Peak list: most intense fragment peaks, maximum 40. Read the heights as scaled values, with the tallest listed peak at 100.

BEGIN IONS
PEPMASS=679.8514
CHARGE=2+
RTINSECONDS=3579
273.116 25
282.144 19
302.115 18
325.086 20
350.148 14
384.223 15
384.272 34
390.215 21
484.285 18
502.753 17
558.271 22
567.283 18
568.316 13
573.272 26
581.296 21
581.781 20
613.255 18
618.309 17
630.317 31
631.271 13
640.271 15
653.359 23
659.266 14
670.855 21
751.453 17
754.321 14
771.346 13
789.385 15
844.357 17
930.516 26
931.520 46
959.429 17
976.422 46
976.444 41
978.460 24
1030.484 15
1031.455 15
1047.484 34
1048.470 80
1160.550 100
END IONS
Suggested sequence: VVLADNEDIWGK (prob. 0.90)
Chemical formula: C61H95N15O20; Calculated monoisotopic mass: 1357.6878 Da; Precursor error: +0.3 ppm; Explained intensity: 27%; Cleavages seen: 5 of 11; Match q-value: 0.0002; Precursor neutral mass: 1357.688 Da; Order not shown by the fragments: D5-I9, W10-K12
Fragment assignments: 390.215 -> y3; 630.317 -> y11²⁺; 670.855 -> p-H2O²⁺; 959.429 -> y8-NH3; 976.444 -> y8; 1047.484 -> y9; 1160.550 -> y10

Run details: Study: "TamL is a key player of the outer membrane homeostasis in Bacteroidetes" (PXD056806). Species sampled: Flavobacterium johnsoniae. Recorded for this sample: medium: CYE medium. Digest: trypsin. Mass spectrometer: timsTOF Pro.